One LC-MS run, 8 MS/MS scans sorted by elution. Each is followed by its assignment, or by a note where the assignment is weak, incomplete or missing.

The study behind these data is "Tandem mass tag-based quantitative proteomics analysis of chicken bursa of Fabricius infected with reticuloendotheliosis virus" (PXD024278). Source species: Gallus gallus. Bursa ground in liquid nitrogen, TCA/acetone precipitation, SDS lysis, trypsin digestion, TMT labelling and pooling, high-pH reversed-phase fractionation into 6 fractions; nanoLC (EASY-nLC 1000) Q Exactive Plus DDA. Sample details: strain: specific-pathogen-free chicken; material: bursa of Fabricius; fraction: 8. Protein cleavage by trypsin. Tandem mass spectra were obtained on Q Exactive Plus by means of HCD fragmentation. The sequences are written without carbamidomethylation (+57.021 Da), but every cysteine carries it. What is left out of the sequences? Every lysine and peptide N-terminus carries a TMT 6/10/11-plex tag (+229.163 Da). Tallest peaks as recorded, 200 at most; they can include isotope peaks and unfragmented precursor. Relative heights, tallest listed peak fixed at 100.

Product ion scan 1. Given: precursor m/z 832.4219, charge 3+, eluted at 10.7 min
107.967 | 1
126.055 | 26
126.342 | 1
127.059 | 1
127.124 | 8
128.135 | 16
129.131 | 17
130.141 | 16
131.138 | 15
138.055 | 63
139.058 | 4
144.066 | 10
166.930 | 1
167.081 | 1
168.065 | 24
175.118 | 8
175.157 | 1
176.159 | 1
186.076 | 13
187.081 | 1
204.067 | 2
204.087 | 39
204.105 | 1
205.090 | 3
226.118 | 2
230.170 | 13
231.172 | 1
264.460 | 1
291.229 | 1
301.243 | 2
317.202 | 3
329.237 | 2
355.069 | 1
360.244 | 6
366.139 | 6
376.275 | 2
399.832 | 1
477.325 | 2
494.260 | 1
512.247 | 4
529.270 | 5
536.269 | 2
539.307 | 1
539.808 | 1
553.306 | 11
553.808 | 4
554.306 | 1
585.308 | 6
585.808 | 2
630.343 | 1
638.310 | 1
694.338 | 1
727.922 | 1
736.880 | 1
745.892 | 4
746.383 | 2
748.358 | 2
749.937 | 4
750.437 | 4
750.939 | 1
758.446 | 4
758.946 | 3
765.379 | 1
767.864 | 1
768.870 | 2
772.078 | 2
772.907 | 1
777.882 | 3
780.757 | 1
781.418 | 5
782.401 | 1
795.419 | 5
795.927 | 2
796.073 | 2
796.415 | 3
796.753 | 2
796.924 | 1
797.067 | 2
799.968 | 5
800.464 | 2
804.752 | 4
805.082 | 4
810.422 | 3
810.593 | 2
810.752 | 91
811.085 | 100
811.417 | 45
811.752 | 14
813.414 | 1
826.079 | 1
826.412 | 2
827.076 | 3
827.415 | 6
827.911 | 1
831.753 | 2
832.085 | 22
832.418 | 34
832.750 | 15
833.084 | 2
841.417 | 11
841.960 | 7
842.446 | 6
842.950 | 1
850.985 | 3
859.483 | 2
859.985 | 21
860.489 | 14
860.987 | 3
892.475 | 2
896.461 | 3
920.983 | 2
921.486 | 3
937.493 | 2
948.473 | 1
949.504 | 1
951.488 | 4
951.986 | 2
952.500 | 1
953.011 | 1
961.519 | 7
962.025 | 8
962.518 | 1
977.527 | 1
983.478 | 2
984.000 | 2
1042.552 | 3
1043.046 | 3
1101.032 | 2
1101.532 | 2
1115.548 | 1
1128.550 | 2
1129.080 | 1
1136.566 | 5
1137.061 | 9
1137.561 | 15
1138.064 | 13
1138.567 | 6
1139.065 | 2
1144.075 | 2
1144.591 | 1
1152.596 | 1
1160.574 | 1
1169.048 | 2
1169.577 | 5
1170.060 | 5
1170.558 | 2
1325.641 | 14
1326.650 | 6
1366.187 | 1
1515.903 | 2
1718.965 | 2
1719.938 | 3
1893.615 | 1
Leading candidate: SCSM[+15.9949]TKPGGSSVPSQPQER at M+1 (confidence 70%)
Precursor neutral mass: 2494.244 Da (M+1 peak)
What each peak is:
- tag reporter, 127.124
- tag reporter, 128.135
- tag reporter, 129.131
- tag reporter, 130.141
- tag reporter, 131.138
- y1, 175.118
- whole tag, 230.170
- whole tag 13C, 231.172
- b1, 317.202
- y4-NH3, 512.247
- y4, 529.270
- a3, 536.269
- b6²⁺, 585.308
- b6²⁺ 13C, 585.808
- b11-H2O²⁺, 768.870
- b11²⁺, 777.882
- p-CH4SO³⁺, 810.752
- p-CH4SO³⁺ 13C, 811.085
- p-CH4SO³⁺ 13C2, 811.417
- p-CH4SO³⁺ 13C3, 811.752
- p-H2O³⁺, 826.079
- p-H2O³⁺ 13C, 826.412
- b12²⁺, 827.415
- b12²⁺ 13C, 827.911
- p³⁺, 832.085
- p³⁺ 13C, 832.418
- p³⁺ 13C2, 832.750
- p³⁺ 13C3, 833.084
- y7, 841.417
- y14²⁺, 841.960
- y15²⁺, 892.475
- b15²⁺, 983.478
- b6-NH3, 1152.596
- b18²⁺, 1160.574
- y13, 1325.641
- y13 13C, 1326.650

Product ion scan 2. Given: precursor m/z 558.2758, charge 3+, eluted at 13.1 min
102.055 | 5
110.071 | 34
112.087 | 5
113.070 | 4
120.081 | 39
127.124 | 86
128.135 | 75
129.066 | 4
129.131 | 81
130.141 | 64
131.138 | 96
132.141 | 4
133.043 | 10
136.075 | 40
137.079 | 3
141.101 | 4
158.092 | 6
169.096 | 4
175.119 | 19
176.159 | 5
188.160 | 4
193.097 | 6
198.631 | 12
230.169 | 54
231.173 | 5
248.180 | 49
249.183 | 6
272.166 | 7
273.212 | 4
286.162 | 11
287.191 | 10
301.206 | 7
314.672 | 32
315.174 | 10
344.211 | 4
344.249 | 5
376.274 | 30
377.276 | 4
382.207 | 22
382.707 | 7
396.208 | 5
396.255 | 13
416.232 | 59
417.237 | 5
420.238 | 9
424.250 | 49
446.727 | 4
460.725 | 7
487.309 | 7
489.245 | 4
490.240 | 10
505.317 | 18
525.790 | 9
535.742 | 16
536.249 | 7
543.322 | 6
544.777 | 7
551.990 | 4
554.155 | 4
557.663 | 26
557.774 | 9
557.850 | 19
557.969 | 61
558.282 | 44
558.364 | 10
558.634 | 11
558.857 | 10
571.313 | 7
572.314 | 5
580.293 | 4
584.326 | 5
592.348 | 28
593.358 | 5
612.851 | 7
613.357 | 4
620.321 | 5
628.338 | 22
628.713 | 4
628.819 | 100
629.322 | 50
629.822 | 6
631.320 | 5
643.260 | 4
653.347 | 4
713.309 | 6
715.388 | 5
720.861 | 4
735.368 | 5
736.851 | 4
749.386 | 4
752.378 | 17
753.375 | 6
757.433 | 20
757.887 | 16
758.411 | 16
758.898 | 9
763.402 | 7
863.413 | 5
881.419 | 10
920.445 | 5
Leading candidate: GHFGYECSEK at M+1 (confidence 90%)
PTMs: only the fixed ones | Chemical formula: C68[13C]8H112N16[15N]2O22S | Backbone bonds with an ion: 9 of 9 | Source protein: Zinc finger CCHC domain-containing protein 7 (ZCCHC7, A0A8V0X767) | Precursor neutral mass: 1671.806 Da (M+1 peak) | Residues whose order the peaks leave open: none
What each peak is:
- immonium E, 102.055
- immonium H, 110.071
- immonium F, 120.081
- tag reporter, 127.124
- tag reporter, 128.135
- tag reporter, 129.131
- tag reporter, 130.141
- tag reporter, 131.138
- tag reporter 13C, 132.141
- immonium C(cam), 133.043
- immonium Y, 136.075
- immonium Y 13C, 137.079
- whole tag, 230.169
- whole tag 13C, 231.173
- b3²⁺, 286.162
- b1, 287.191
- b4²⁺, 314.672
- b4²⁺ 13C, 315.174
- y1, 376.274
- y1 13C, 377.276
- b5²⁺, 396.208
- a2, 396.255
- b2, 424.250
- b6²⁺, 460.725
- y2-H2O, 487.309
- y2, 505.317
- a3, 543.322
- b3, 571.313
- b3 13C, 572.314
- y3, 592.348
- b4, 628.338
- y4, 752.378
- y4 13C, 753.375
- y5-H2O, 863.413
- y5, 881.419
- b6, 920.445

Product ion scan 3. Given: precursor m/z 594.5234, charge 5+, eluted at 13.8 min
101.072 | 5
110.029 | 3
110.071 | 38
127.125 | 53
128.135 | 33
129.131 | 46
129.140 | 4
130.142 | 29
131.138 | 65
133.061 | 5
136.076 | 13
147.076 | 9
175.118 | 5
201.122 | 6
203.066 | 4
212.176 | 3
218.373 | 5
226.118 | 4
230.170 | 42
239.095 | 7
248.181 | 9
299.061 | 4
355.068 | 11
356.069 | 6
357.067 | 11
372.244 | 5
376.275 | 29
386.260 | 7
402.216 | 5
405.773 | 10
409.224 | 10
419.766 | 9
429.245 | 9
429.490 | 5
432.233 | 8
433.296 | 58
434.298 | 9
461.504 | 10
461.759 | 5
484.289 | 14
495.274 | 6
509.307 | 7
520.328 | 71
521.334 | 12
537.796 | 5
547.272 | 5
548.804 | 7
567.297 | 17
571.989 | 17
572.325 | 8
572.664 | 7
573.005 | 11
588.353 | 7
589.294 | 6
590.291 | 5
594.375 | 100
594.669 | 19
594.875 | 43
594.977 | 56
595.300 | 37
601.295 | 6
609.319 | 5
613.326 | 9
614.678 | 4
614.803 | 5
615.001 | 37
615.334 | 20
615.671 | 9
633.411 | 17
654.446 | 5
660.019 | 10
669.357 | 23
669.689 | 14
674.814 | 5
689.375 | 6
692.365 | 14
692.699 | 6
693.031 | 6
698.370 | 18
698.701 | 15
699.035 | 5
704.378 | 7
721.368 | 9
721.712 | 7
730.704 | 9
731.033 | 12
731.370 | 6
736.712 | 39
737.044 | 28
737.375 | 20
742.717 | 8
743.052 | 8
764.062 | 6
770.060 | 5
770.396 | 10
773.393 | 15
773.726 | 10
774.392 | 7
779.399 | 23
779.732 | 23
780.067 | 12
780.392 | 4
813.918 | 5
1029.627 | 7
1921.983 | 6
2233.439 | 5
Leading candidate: KNHEEEMKEYSN[+0.9840]QLSGK (confidence 70%) / KNHEEEMKEYSNQ[+0.9840]LSGK (confidence 20%)
Precursor neutral mass: 2967.581 Da
What each peak is, assuming the first:
- immonium Q, 101.072
- immonium H, 110.071
- tag reporter, 127.125
- tag reporter, 128.135
- tag reporter, 129.131
- tag reporter, 129.140
- tag reporter, 130.142
- tag reporter, 131.138
- immonium Y, 136.076
- int. LS, 201.122
- int. SN[+0.9840], 203.066
- whole tag, 230.170
- y1, 376.275
- b6³⁺, 409.224
- b3²⁺, 419.766
- y2, 433.296
- y2 13C, 434.298
- b4²⁺, 484.289
- y3, 520.328
- y3 13C, 521.334
- b5²⁺, 548.804
- b8³⁺, 571.989
- b8³⁺ 13C, 572.325
- b8³⁺ 13C2, 572.664
- b6²⁺, 613.326
- b9³⁺, 615.001
- b9³⁺ 13C, 615.334
- b9³⁺ 13C2, 615.671
- y4, 633.411
- b10³⁺, 669.357
- b10³⁺ 13C, 669.689
- b11³⁺, 698.370
- b11³⁺ 13C, 698.701
- b11³⁺ 13C2, 699.035
- b12³⁺, 736.712
- b12³⁺ 13C, 737.044
- b12³⁺ 13C2, 737.375
- b13³⁺, 779.399
- b13³⁺ 13C, 779.732
- b13³⁺ 13C2, 780.067

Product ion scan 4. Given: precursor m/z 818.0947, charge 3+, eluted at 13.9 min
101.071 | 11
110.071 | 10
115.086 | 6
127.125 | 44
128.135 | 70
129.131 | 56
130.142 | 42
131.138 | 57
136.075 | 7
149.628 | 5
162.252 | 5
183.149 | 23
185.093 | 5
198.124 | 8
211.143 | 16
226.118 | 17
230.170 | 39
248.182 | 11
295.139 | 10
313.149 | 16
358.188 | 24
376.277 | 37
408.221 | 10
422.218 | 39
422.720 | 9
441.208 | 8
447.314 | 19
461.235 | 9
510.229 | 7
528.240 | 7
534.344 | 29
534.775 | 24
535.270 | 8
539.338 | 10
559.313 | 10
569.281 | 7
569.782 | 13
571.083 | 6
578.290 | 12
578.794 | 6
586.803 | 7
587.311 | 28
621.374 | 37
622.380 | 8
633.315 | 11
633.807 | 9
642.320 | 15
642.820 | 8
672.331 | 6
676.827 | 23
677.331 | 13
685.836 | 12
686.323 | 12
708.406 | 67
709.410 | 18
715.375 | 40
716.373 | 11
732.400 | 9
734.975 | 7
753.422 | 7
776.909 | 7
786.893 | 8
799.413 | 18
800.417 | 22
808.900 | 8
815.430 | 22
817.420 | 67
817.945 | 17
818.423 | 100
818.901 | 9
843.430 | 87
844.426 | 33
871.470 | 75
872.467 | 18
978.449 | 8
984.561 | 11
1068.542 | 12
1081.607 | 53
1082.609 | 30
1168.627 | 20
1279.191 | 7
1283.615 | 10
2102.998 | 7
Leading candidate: YGHQQPQSQSPIYSSSAK at M+1 (confidence 99%)
PTMs: only the fixed ones | Chemical formula: C102[13C]8H169N27[15N]2O34 | Backbone bonds with an ion: 14 of 17 | Source protein: Paxillin (PXN, P49024) | Precursor neutral mass: 2451.262 Da (M+1 peak) | Residues whose order the peaks leave open: Y1-H3, P6-Q7
What each peak is:
- immonium Q, 101.071
- immonium H, 110.071
- tag reporter, 127.125
- tag reporter, 128.135
- tag reporter, 129.131
- tag reporter, 130.142
- tag reporter, 131.138
- immonium Y, 136.075
- int. PI-CO, 183.149
- int. SP, 185.093
- int. QP-CO, 198.124
- int. PI, 211.143
- int. QP, 226.118
- whole tag, 230.170
- int. PQS-H2O, 295.139
- int. PQS, 313.149
- b4²⁺, 358.188
- y1, 376.277
- b5²⁺, 422.218
- b5²⁺ 13C, 422.720
- int. QPQS, 441.208
- y2, 447.314
- int. SPIY, 461.235
- int. PQSQS, 528.240
- y3, 534.344
- b7²⁺, 534.775
- a3, 559.313
- b8-H2O²⁺, 569.281
- b8-NH3²⁺, 569.782
- b8²⁺, 578.290
- b8²⁺ 13C, 578.794
- b3, 587.311
- y4, 621.374
- y4 13C, 622.380
- b9-H2O²⁺, 633.315
- b9-NH3²⁺, 633.807
- b9²⁺, 642.320
- b9²⁺ 13C, 642.820
- b10-H2O²⁺, 676.827
- b10-H2O²⁺ 13C, 677.331
- b10²⁺, 685.836
- y5, 708.406
- y5 13C, 709.410
- b4, 715.375
- b4 13C, 716.373
- a5, 815.430
- b5, 843.430
- b5 13C, 844.426
- y6, 871.470
- y6 13C, 872.467
- y7, 984.561
- b7, 1068.542
- y8, 1081.607
- y8 13C, 1082.609
- y9, 1168.627
- b9, 1283.615

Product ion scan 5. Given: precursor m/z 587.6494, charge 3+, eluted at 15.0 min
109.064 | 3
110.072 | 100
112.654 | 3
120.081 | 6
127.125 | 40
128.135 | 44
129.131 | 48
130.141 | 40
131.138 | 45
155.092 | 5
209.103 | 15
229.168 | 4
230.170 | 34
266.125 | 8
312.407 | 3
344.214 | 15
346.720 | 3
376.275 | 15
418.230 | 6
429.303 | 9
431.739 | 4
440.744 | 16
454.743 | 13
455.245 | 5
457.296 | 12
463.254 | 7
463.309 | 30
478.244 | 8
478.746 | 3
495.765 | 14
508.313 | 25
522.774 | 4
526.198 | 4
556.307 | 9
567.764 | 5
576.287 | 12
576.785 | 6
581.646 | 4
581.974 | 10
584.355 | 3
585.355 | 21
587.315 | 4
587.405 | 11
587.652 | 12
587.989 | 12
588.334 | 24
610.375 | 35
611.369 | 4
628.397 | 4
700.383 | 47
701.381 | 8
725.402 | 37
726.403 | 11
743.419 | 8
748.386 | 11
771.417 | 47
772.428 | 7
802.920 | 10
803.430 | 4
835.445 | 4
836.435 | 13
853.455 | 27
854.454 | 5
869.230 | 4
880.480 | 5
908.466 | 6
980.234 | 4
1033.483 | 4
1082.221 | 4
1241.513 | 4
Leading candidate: NIQN[+0.9840]AHQDFSK (confidence 99%)
PTMs: deamidation on N4 | Chemical formula: C71[13C]8H123N19[15N]2O24 | Backbone bonds with an ion: 10 of 10 | Source protein: Programmed cell death 6-interacting protein (PDCD6IP, Q5ZJ70) | Precursor neutral mass: 1759.926 Da | Residues whose order the peaks leave open: none
What each peak is:
- immonium H, 110.072
- immonium F, 120.081
- tag reporter, 127.125
- tag reporter, 128.135
- tag reporter, 129.131
- tag reporter, 130.141
- tag reporter, 131.138
- int. AH, 209.103
- whole tag, 230.170
- int. HQ, 266.125
- b1, 344.214
- y1, 376.275
- y5-H2O²⁺, 418.230
- a2, 429.303
- b6²⁺, 454.743
- b6²⁺ 13C, 455.245
- b2, 457.296
- y2, 463.309
- y6²⁺, 495.765
- y7-NH3²⁺, 522.774
- b8²⁺, 576.287
- b8²⁺ 13C, 576.785
- p-H2O³⁺, 581.646
- p-NH3³⁺, 581.974
- b3, 585.355
- p³⁺, 587.652
- p³⁺ 13C, 587.989
- y3, 610.375
- b4, 700.383
- b4 13C, 701.381
- y4, 725.402
- y4 13C, 726.403
- a5, 743.419
- b5, 771.417
- y5-H2O, 835.445
- y5-NH3, 836.435
- y5, 853.455
- y5 13C, 854.454
- a6, 880.480
- b6, 908.466

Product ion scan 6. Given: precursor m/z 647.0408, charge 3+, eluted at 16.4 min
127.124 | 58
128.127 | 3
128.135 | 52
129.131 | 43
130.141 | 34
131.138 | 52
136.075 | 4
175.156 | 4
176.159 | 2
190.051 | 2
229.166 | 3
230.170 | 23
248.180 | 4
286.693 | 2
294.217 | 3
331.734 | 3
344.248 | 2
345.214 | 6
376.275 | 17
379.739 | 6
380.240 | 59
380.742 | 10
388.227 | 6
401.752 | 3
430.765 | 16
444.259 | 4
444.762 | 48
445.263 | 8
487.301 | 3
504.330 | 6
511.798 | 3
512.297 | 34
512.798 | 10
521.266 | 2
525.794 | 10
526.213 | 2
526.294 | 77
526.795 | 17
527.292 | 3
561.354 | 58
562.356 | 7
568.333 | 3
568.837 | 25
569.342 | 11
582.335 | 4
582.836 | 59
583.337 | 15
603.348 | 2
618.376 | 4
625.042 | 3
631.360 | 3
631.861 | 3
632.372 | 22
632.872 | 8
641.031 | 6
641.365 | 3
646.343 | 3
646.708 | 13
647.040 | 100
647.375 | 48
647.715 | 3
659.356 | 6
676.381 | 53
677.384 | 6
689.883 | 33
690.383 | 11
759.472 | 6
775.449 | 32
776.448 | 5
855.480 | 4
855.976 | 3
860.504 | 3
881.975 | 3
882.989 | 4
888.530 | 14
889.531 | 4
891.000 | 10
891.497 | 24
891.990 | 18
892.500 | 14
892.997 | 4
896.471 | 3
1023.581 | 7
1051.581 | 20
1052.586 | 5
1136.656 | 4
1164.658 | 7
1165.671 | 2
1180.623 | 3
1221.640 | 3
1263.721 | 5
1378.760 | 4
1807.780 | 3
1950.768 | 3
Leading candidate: KGDEYIVN[+0.9840]GQK (confidence 99%)
PTMs: deamidation on N8 | Chemical formula: C78[13C]12H146N17[15N]3O26 | Backbone bonds with an ion: 9 of 10 | Source protein: Medium-chain specific acyl-CoA dehydrogenase, mitochondrial (LOC121108947, A0A8V0X6C0) | Precursor neutral mass: 1938.101 Da | Residues whose order the peaks leave open: G2-D3
What each peak is:
- tag reporter, 127.124
- tag reporter, 128.127
- tag reporter, 128.135
- tag reporter, 129.131
- tag reporter, 130.141
- tag reporter, 131.138
- immonium Y, 136.075
- whole tag, 230.170
- b1²⁺, 294.217
- y1, 376.275
- b3²⁺, 380.240
- b3²⁺ 13C, 380.742
- y5²⁺, 388.227
- b4²⁺, 444.762
- b4²⁺ 13C, 445.263
- y2-NH3, 487.301
- y2, 504.330
- b5²⁺, 526.294
- b5²⁺ 13C, 526.795
- b5²⁺ 13C2, 527.292
- y3, 561.354
- y3 13C, 562.356
- b6²⁺, 582.836
- b6²⁺ 13C, 583.337
- b7²⁺, 632.372
- b7²⁺ 13C, 632.872
- p-H2O³⁺, 641.031
- p-H2O³⁺ 13C, 641.365
- p³⁺, 647.040
- p³⁺ 13C, 647.375
- p³⁺ 13C2, 647.715
- y4-NH3, 659.356
- y4, 676.381
- y4 13C, 677.384
- b8²⁺, 689.883
- b8²⁺ 13C, 690.383
- b3, 759.472
- y5, 775.449
- y5 13C, 776.448
- a5, 1023.581
- b5, 1051.581
- b5 13C, 1052.586
- b6, 1164.658
- b6 13C, 1165.671
- b7, 1263.721
- b8, 1378.760

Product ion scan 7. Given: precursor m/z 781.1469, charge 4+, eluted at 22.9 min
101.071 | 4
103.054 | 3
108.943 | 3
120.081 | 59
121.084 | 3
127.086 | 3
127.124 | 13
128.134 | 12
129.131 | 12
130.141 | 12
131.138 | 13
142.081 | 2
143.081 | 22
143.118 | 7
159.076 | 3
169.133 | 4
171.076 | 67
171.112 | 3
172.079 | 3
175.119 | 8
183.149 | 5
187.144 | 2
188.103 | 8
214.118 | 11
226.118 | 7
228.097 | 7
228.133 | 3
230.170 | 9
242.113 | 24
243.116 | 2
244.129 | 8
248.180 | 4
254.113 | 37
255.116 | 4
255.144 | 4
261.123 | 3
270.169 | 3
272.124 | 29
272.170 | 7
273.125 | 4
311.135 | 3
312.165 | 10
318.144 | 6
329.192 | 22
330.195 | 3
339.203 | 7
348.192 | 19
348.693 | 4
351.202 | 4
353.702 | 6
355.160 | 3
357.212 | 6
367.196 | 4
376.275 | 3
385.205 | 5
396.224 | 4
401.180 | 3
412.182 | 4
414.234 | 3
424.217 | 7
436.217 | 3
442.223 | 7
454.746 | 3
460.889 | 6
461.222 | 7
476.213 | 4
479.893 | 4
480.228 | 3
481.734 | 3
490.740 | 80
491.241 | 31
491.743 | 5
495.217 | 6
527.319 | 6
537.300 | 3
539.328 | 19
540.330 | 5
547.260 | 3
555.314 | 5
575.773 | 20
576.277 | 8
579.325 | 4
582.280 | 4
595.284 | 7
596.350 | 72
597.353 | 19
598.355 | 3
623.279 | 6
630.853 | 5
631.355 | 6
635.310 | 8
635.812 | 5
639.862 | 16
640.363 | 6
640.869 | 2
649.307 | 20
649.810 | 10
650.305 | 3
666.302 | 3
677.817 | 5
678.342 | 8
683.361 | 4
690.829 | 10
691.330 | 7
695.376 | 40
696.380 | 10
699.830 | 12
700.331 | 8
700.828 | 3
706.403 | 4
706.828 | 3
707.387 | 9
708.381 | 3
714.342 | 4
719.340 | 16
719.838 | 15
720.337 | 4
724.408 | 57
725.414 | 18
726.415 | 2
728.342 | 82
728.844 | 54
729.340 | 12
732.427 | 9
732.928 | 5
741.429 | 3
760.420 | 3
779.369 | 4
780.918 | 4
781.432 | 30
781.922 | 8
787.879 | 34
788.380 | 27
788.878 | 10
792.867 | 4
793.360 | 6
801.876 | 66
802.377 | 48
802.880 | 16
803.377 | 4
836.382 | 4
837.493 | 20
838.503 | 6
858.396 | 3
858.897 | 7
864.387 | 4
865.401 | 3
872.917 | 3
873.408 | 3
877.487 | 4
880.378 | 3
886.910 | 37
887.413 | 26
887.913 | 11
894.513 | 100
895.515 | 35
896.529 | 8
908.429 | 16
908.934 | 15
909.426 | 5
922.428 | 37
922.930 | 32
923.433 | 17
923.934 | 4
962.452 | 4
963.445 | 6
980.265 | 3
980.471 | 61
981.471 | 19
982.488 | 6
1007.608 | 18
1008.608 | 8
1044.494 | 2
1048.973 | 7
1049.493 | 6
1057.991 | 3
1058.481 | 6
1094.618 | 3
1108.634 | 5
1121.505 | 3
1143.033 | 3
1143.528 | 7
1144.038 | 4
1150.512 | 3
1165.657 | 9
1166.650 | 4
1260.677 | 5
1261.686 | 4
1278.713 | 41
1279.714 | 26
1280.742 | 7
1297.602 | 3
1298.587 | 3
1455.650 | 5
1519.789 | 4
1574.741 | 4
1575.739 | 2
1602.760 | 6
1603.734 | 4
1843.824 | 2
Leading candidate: HRGDP[+15.9949]GDP[+15.9949]GFTGFP[+15.9949]GAP[+15.9949]GTLGIQGPIGPR (confidence 70%)
Precursor neutral mass: 3120.558 Da
What each peak is:
- immonium Q, 101.071
- immonium F, 120.081
- immonium F 13C, 121.084
- tag reporter, 127.124
- tag reporter, 128.134
- tag reporter, 129.131
- tag reporter, 130.141
- tag reporter, 131.138
- int. P[+15.9949]G-CO, 143.081
- int. LG-CO, 143.118
- int. TG, 159.076
- int. P[+15.9949]G, 171.076
- int. LG, 171.112
- int. P[+15.9949]G 13C, 172.079
- y1, 175.119
- whole tag, 230.170
- int. P[+15.9949]GA, 242.113
- int. P[+15.9949]GA 13C, 243.116
- int. P[+15.9949]GT-H2O, 254.113
- int. P[+15.9949]GT-H2O 13C, 255.116
- y2-NH3, 255.144
- int. FP[+15.9949], 261.123
- y5²⁺, 270.169
- int. P[+15.9949]GT, 272.124
- y2, 272.170
- int. P[+15.9949]GT 13C, 273.125
- y3-NH3, 312.165
- int. P[+15.9949]GF, 318.144
- y3, 329.192
- y3 13C, 330.195
- b4²⁺, 348.192
- b4²⁺ 13C, 348.693
- int. P[+15.9949]GAP[+15.9949], 355.160
- int. P[+15.9949]GTL, 385.205
- int. IQGP, 396.224
- int. P[+15.9949]GAP[+15.9949]G, 412.182
- b6-H2O²⁺, 424.217
- int. P[+15.9949]GFTG, 476.213
- b7-H2O²⁺, 481.734
- b7²⁺, 490.740
- b7²⁺ 13C, 491.241
- b7²⁺ 13C2, 491.743
- y5, 539.328
- y5 13C, 540.330
- b8²⁺, 547.260
- int. P[+15.9949]GTLGI, 555.314
- b9²⁺, 575.773
- b9²⁺ 13C, 576.277
- y6-NH3, 579.325
- y6, 596.350
- y6 13C, 597.353
- y6 13C2, 598.355
- int. P[+15.9949]GFTGF, 623.279
- y13-H2O²⁺, 630.853
- y13-H2O²⁺ 13C, 631.355
- y13²⁺, 639.862
- y13²⁺ 13C, 640.363
- y13²⁺ 13C2, 640.869
- b10²⁺, 649.307
- b10²⁺ 13C, 649.810
- b11-H2O²⁺, 690.829
- b11-H2O²⁺ 13C, 691.330
- b4, 695.376
- b4 13C, 696.380
- b11²⁺, 699.830
- b11²⁺ 13C, 700.331
- b11²⁺ 13C2, 700.828
- y7-NH3, 707.387
- b12-H2O²⁺, 719.340
- b12-H2O²⁺ 13C, 719.838
- b12-H2O²⁺ 13C2, 720.337
- y7, 724.408
- y7 13C, 725.414
- y7 13C2, 726.415
- b12²⁺, 728.342
- b12²⁺ 13C, 728.844
- b12²⁺ 13C2, 729.340
- y16²⁺, 760.420
- b13-H2O²⁺, 792.867
- b13-NH3²⁺, 793.360
- b13²⁺, 801.876
- b13²⁺ 13C, 802.377
- b13²⁺ 13C2, 802.880
- b13²⁺ 13C3, 803.377
- y8, 837.493
- y8 13C, 838.503
- b14²⁺, 858.396
- y9-NH3, 877.487
- b15²⁺, 886.910
- b15²⁺ 13C, 887.413
- b15²⁺ 13C2, 887.913
- y9, 894.513
- y9 13C, 895.515
- b16²⁺, 922.428
- b16²⁺ 13C, 922.930
- b16²⁺ 13C2, 923.433
- b16²⁺ 13C3, 923.934
- b7-NH3, 963.445
- b7, 980.471
- b7 13C, 981.471
- b19-H2O²⁺, 1048.973
- b19²⁺, 1057.991
- y11, 1108.634
- b21²⁺, 1143.033
- b21²⁺ 13C, 1143.528
- b21²⁺ 13C2, 1144.038
- y12, 1165.657
- y13, 1278.713
- y13 13C, 1279.714
- b10, 1297.602

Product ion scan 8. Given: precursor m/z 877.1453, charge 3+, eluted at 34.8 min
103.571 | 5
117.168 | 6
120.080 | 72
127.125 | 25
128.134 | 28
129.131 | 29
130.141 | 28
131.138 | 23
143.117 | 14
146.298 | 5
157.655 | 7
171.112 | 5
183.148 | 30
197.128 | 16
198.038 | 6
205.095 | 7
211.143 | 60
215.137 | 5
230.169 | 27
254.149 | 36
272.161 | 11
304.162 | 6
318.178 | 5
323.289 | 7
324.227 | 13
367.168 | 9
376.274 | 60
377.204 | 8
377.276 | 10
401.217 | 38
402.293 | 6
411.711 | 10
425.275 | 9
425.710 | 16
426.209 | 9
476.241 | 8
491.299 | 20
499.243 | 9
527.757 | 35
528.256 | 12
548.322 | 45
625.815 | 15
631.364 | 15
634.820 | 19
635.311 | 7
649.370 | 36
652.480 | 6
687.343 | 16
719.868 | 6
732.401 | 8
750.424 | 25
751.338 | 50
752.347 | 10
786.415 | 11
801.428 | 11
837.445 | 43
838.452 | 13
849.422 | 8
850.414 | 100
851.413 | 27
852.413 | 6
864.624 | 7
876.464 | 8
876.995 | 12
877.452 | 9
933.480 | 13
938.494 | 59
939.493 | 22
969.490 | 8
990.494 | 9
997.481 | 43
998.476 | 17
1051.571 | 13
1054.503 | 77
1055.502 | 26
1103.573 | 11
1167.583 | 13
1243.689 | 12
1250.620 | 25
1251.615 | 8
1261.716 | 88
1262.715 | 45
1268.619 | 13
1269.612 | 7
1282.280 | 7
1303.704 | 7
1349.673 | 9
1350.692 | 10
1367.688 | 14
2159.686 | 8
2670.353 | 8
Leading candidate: M[+15.9949]TGTDVFGITVPLITSTTGDK at M+1 (confidence 99%)
PTMs: oxidation on M1 | Chemical formula: C110[13C]8H196N24[15N]2O38S | Backbone bonds with an ion: 16 of 20 | Source protein: Tyrosine--tRNA ligase (YARS2, A0A8V0YBV3) | Precursor neutral mass: 2628.414 Da (M+1 peak) | Residues whose order the peaks leave open: T2-D5, P12-L13
What each peak is:
- immonium F, 120.080
- tag reporter, 127.125
- tag reporter, 128.134
- tag reporter, 129.131
- tag reporter, 130.141
- tag reporter, 131.138
- int. GI-CO, 143.117
- int. GI, 171.112
- int. PL-CO, 183.148
- int. VP, 197.128
- int. FG, 205.095
- int. PL, 211.143
- int. IT, 215.137
- whole tag, 230.169
- int. GIT-H2O, 254.149
- int. GIT, 272.161
- int. VFG, 304.162
- int. FGI, 318.178
- int. PLI, 324.227
- y1, 376.274
- b1, 377.204
- y1 13C, 377.276
- int. PLIT, 425.275
- y2, 491.299
- y3, 548.322
- y10²⁺, 631.364
- y4, 649.370
- b5-CH4SO, 687.343
- y5-H2O, 732.401
- y5, 750.424
- b5, 751.338
- b5 13C, 752.347
- b6-CH4SO, 786.415
- y6, 837.445
- y6 13C, 838.452
- b6, 850.414
- b6 13C, 851.413
- b6 13C2, 852.413
- b7-CH4SO, 933.480
- y7, 938.494
- y7 13C, 939.493
- a7, 969.490
- b7, 997.481
- b7 13C, 998.476
- y8, 1051.571
- b8, 1054.503
- b8 13C, 1055.502
- b9, 1167.583
- y10-H2O, 1243.689
- b10-H2O, 1250.620
- b10-H2O 13C, 1251.615
- y10, 1261.716
- y10 13C, 1262.715
- b10, 1268.619
- b10 13C, 1269.612
- b11-CH4SO, 1303.704
- b11-H2O, 1349.673
- b11, 1367.688